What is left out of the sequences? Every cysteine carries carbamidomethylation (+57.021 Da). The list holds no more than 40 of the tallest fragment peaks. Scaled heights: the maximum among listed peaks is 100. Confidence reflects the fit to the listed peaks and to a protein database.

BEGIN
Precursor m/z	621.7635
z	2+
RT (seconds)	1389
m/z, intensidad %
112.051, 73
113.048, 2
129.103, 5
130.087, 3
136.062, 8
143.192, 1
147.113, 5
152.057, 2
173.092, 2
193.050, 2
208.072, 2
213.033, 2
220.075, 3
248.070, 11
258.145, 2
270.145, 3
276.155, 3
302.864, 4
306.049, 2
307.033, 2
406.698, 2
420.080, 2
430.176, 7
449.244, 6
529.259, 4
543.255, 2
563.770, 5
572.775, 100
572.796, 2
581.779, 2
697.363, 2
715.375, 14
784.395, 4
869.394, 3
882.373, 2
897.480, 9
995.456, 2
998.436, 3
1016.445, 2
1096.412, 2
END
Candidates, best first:
1) SCLS(ph)PGREEK (99%)
Modifications: phosphorylation on S4; Chemical formula: C46H80N15O21PS; Matched intensity: 61%; Protein: SH2 domain-containing adapter protein F (SHF, Q7M4L6); Location: 273-282
Peak annotations:
ion	m/z
parent-H3PO4++	572.775
y6+	715.375
b2+	248.070
y8-H3PO4+	897.480
b4-H3PO4+	430.176
y8-H3PO4++	449.244
y1+	147.113
y1-H2O+	129.103
y7-H3PO4+	784.395
y9-H3PO4++	529.259
a2+	220.075
y2+	276.155
b9-H3PO4+	998.436
b8-H3PO4+	869.394
y1-NH3+	130.087
y7+	882.373
y2-H2O+	258.145
y6-H2O+	697.363
b9+	1096.412
y8+	995.456

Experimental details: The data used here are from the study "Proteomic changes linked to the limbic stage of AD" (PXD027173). The sample material stems from Homo sapiens. Postmortem brain regions affected in the limbic stage of Alzheimer's disease (Braak III-IV) were compared with control brains by global proteomics, acetylation stoichiometry and phosphoproteomics. The regions are total hippocampus, CA1, entorhinal cortex and perirhinal cortex. Only 7 runs are deposited here, all from Alzheimer's disease tissue, mostly phosphoproteome runs. Sample conditions: material: brain tissue, entorhinal cortex; clinical group: Alzheimer's disease (Braak stage III-IV); extract: Fe(III)-IMAC phosphopeptide enrichment. Protein cleavage by trypsin. Fragmentation was carried out by HCD, with Q Exactive HF as the instrument.